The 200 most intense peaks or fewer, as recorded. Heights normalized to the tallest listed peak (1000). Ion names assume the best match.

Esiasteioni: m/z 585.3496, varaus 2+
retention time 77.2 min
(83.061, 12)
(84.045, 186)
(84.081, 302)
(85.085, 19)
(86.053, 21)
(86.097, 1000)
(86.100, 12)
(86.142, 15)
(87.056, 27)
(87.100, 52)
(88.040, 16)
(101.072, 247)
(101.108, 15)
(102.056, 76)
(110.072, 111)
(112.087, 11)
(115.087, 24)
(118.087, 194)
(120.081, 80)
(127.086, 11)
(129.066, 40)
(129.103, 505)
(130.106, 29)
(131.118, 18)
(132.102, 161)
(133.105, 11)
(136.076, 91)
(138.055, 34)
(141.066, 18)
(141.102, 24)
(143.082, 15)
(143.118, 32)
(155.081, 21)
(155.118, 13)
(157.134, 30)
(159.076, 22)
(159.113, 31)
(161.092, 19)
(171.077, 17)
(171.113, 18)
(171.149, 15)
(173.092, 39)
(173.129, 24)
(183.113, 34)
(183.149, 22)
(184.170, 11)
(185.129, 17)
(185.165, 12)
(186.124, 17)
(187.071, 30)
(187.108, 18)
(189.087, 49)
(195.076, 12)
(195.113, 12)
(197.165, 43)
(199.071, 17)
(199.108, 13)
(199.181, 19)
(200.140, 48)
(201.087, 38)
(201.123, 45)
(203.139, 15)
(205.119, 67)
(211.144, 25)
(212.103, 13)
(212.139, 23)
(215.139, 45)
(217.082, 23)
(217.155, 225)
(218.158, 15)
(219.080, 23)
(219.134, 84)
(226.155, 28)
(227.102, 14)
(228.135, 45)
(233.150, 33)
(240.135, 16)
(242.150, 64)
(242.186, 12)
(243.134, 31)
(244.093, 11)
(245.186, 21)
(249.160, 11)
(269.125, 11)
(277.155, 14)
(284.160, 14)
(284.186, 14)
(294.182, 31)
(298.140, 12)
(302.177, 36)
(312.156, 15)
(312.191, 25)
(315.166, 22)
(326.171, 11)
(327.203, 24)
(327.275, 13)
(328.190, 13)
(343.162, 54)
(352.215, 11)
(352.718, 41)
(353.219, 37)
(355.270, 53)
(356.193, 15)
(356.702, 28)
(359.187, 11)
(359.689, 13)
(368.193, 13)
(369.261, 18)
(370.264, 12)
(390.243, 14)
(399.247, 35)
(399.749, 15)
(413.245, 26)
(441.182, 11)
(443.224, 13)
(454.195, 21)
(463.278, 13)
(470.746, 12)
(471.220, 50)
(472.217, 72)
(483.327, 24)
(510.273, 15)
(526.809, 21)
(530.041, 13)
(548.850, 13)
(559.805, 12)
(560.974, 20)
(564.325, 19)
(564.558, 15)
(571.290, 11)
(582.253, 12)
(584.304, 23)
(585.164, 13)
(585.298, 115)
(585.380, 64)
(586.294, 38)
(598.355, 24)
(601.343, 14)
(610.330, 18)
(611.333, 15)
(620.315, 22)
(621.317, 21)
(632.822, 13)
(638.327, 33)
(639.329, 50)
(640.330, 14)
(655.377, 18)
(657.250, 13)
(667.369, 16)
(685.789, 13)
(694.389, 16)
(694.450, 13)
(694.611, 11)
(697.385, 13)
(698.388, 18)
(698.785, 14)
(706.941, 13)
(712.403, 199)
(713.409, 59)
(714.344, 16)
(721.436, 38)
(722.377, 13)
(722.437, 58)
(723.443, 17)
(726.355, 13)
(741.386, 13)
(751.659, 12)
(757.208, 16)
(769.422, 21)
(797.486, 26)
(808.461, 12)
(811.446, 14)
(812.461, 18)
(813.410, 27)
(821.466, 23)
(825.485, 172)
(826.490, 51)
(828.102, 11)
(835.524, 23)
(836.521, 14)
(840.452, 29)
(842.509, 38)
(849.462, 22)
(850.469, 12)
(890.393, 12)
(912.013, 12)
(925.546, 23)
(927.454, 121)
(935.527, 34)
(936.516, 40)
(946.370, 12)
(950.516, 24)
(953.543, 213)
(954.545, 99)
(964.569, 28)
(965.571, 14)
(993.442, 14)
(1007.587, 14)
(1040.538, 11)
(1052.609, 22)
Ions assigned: 118.087: y1 +V | 217.155: y2 +V | 242.186: b2 +KI | 355.270: b3 +L | 483.327: b4 +Q | 598.355: b5 +D | 655.377: b6 +G | 328.190: b6++ | 712.403: b7 +G | 356.702: b7++ | 825.485: b8 +L | 413.245: b8++ | 953.543: b9 +Q | 1052.609: b10 +V | 526.809: b10++ | 327.203: y3-H2O | 694.389: b7-H2O | 808.461: b8-NH3 | 935.527: b9-H2O | 936.516: b9-NH3 | 101.108: a1 | 327.275: a3 | 797.486: a8 | 925.546: a9 | 228.135: internal GGL | 343.162: internal DGGL | 356.193: internal GGLQ | 84.045: Q-NH3 immonium | 84.081: K-NH3 immonium | 86.097: L/I immonium | 88.040: D immonium | 101.072: Q immonium | 85.085: K-NH3 immonium isotope | 218.158: y2 isotope | 713.409: b7 isotope | 826.490: b8 isotope | 954.545: b9 isotope
Proposed sequence: KILQDGGLQVV
Confidence: near certain, 99%
Alternative assignments: none
Mods: none; Elemental formula: C52H92N14O16; Monoisotopic mass: 1168.6816 Da; Intensity explained: 43%; Cleavages seen: 9 of 10; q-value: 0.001; Protein: D-3-phosphoglycerate dehydrogenase (PHGDH, O43175); Measured neutral mass: 1168.685 Da

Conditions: Organism of origin: Homo sapiens. Sample details: strain: HAP1; material: cultured cells; extract: HLA class I immunopeptides (W6/32 immunoprecipitation). These are peptides measured without any protease digest. Spectra were recorded on Q Exactive HF using HCD fragmentation.